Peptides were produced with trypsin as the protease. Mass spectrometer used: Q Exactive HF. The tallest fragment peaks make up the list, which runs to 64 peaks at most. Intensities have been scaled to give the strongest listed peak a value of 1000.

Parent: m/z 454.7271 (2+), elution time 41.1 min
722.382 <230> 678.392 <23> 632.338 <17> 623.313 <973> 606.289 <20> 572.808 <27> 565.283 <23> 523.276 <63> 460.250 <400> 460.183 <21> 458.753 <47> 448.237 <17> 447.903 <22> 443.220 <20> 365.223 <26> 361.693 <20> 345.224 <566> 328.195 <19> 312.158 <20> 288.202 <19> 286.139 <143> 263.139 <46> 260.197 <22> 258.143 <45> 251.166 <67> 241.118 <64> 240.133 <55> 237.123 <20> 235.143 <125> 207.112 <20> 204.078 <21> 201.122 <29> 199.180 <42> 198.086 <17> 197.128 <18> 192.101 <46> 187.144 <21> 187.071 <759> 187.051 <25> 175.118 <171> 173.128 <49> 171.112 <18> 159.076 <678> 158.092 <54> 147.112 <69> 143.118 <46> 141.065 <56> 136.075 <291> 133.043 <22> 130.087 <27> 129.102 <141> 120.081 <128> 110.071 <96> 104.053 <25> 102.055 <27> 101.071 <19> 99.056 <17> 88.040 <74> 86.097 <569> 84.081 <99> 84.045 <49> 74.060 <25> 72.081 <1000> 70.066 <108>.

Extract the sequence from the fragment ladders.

The precursor, m/z 454.7271 with charge state 2+, has neutral mass 907.440 Da.

The y ladder begins at 19.018 (water plus a proton) and is read from the C-terminus:
y1 175.118: +156.100 = R
y2 288.202: +113.084 = L/I
y3 345.224: +57.022 = G
y4 460.250: +115.026 = D
y5 623.313: +163.063 = Y
y6 722.382: +99.069 = V
Beyond the last y ion, up to the whole peptide (MH+): 186.06 = possibly W, or A + D, or E + G

The b-ion series, read from the N-terminus, with a start of 1.007 (one proton):
b ion 187.071: +186.064 = possibly W, or A + D, or E + G
b ion 286.139: +99.068 = V

Sequence with mass gaps: [gap 186.064]VYDGLR. Mass does not tell L from I, so L stands for either.

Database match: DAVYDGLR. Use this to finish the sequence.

DA accounts for the 186.064 gap (calc. 186.064).
The whole peptide comes to 907.440 Da, against 907.440 measured.

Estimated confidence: 99%
Marked peaks: 72.081 imm(V), 86.097 imm(L/I), 88.040 a1, 136.075 imm(Y), 143.118 int(AV-CO), 158.092 y1-NH3, 159.076 a2, 171.112 int(AV), 175.118 y1, 187.071 b2, 235.143 int(VY-CO), 258.143 a3, 263.139 int(VY), 286.139 b3, 288.202 y2, 312.158 y5++, 328.195 y3-NH3, 345.224 y3, 361.693 y6++, 443.220 y4-NH3, 460.250 y4, 606.289 y5-NH3, 623.313 y5, 722.382 y6